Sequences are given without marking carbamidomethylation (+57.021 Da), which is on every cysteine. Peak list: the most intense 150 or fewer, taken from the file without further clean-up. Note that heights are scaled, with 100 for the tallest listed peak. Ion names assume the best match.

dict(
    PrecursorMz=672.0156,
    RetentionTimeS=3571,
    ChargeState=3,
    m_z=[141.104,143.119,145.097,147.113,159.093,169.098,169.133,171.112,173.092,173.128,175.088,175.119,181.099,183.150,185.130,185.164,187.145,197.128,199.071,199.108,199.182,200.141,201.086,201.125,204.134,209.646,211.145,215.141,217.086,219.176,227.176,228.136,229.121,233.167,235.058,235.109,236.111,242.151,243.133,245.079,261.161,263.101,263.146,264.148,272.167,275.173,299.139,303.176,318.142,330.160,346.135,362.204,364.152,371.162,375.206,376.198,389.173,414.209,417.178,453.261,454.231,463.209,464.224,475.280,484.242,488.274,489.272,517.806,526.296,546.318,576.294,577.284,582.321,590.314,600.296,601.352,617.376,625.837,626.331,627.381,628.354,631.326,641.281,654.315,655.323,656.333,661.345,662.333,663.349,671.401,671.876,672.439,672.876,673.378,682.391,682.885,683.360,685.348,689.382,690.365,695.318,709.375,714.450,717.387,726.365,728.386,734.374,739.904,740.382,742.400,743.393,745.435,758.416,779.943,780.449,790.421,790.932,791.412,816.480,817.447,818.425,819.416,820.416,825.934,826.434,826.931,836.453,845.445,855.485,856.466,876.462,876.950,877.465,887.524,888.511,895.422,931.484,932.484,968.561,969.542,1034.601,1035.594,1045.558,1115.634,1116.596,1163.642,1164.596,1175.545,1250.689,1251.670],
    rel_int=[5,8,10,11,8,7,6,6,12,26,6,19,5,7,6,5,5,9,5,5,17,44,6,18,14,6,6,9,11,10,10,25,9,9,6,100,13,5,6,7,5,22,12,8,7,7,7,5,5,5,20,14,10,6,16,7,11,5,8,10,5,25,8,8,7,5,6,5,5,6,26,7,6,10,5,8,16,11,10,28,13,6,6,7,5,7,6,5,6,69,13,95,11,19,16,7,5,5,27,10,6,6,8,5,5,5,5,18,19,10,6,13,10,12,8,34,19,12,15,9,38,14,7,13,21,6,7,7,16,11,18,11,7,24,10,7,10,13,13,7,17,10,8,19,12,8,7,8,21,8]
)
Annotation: [(147.113, "y1"), (173.092, "y4-NH3^2+"), (204.134, "y2"), (235.109, "a2"), (236.111, "a2 isotope"), (263.101, "b2"), (275.173, "y3"), (346.135, "b3-H2O"), (362.204, "y4"), (364.152, "b3"), (417.178, "b4-H2O"), (475.280, "y5"), (517.806, "y11^2+"), (546.318, "y6"), (582.321, "y12^2+"), (625.837, "y13^2+"), (682.391, "y14^2+"), (739.904, "y15^2+"), (790.421, "y16^2+"), (816.480, "y9"), (825.934, "y17^2+"), (826.434, "y17^2+ isotope"), (826.931, "y17^2+ 2nd isotope"), (876.462, "y18^2+"), (887.524, "y10"), (1034.601, "y11"), (1163.642, "y12"), (1250.689, "y13")]
Call: DFTATDLSEFAAKAALSAGK (secure)
Molecular formula: C89H140N22O31; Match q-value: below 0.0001; Source protein: 3-ketoacyl-CoA thiolase, mitochondrial (ACAA2, P42765); Organism: Homo sapiens; Precursor neutral mass: 2013.025 Da; Residues the ladder does not order: D1-F2, A12-A14

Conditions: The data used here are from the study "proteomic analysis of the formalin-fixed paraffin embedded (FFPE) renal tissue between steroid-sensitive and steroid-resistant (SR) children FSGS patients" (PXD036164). Origin (species): Homo sapiens. Conditions of this sample: material: kidney biopsy, formalin-fixed paraffin-embedded; clinical group: focal segmental glomerulosclerosis (children). Protease used: trypsin. The peptide ions were fragmented by HCD; the mass spectrometer was Q Exactive HF.